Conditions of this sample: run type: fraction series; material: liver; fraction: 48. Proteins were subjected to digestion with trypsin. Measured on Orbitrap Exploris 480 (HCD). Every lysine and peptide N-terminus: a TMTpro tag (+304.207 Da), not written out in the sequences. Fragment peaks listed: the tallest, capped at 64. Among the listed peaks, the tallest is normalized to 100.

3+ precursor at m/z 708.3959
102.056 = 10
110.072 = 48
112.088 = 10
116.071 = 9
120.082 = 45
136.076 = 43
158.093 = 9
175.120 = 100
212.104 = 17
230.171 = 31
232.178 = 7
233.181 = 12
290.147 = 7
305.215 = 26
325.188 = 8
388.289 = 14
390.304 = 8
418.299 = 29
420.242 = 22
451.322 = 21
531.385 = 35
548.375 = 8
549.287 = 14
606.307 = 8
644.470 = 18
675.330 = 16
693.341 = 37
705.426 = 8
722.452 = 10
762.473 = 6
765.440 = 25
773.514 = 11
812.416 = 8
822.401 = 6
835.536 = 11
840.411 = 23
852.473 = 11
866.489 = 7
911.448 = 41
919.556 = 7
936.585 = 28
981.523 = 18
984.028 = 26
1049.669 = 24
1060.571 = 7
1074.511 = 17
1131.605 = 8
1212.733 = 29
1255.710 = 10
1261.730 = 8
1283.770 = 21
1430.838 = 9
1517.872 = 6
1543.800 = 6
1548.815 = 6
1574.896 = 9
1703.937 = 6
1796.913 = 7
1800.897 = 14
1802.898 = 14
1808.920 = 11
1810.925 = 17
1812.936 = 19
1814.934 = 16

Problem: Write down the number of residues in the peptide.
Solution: Its length is 13 residues.

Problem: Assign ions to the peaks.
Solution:
* 175.120 = y_1
* 290.147 = y_2
* 722.452 = y_3
* 835.536 = y_4
* 936.585 = y_5
* 1049.669 = y_6
* 1212.733 = y_7
* 1283.770 = y_8
* 1430.838 = y_9
* 1517.872 = y_10
* 1574.896 = y_11
* 1703.937 = y_12
* 852.473 = y_12++
* 420.242 = b_1
* 549.287 = b_2
* 606.307 = b_3
* 693.341 = b_4
* 840.411 = b_5
* 911.448 = b_6
* 1074.511 = b_7
* 158.093 = y_1-NH3
* 705.426 = y_3-NH3
* 919.556 = y_5-NH3
* 675.330 = b_4-H2O
* 822.401 = b_5-H2O
* 812.416 = a_5
* 762.473 = internal-TIKD
* 102.056 = imm(E)
* 112.088 = imm(R-NH3)
* 120.082 = imm(F)
* 136.076 = imm(Y)
* 305.215 = tag ion

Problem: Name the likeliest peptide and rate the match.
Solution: DEGSFAYLTIKDR
Certainty: confident